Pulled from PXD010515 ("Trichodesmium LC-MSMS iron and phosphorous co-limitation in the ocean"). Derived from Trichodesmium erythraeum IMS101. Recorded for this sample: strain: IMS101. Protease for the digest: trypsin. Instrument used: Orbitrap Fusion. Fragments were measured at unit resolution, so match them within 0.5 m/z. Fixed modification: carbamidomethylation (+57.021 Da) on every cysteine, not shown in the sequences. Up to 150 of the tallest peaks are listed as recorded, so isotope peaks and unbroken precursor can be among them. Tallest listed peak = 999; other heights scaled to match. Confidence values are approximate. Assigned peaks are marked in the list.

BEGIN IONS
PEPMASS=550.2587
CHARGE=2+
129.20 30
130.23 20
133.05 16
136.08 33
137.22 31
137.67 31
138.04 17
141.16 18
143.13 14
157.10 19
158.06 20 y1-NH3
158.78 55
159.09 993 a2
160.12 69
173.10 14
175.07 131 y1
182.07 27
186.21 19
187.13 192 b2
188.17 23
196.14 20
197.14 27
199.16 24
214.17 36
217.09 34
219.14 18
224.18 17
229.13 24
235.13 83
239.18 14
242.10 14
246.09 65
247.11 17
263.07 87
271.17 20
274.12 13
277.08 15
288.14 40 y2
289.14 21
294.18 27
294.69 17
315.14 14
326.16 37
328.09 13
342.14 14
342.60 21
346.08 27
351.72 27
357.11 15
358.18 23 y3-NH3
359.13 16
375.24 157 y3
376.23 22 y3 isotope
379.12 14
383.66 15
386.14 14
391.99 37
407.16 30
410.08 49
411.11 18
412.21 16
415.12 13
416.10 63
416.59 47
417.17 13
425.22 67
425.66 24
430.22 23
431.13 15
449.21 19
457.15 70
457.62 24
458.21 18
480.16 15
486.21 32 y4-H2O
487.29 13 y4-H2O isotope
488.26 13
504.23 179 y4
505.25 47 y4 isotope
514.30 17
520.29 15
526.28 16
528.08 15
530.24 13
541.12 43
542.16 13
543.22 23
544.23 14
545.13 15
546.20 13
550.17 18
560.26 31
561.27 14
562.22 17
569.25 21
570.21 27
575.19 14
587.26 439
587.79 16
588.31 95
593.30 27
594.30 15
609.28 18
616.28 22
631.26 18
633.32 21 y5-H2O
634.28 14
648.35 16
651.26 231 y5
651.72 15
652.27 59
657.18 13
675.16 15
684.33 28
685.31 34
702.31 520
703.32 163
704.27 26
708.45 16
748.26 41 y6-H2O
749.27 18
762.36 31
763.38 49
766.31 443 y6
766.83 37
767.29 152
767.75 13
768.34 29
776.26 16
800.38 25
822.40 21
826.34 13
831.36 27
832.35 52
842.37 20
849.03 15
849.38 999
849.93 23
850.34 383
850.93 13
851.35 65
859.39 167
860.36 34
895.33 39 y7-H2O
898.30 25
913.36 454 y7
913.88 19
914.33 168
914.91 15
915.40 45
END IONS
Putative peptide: SVFDM[Oxidation]ESIR
P(correct): 99%
PTMs: oxidation on M5 | Theoretical neutral mass: 1098.5016 Da | Precursor error: +1.2 ppm | Bonds covered: 7 of 8 | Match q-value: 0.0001 | Source protein: Methylenetetrahydrofolate reductase (Tery_4692, Q10VR8) | Species: Trichodesmium erythraeum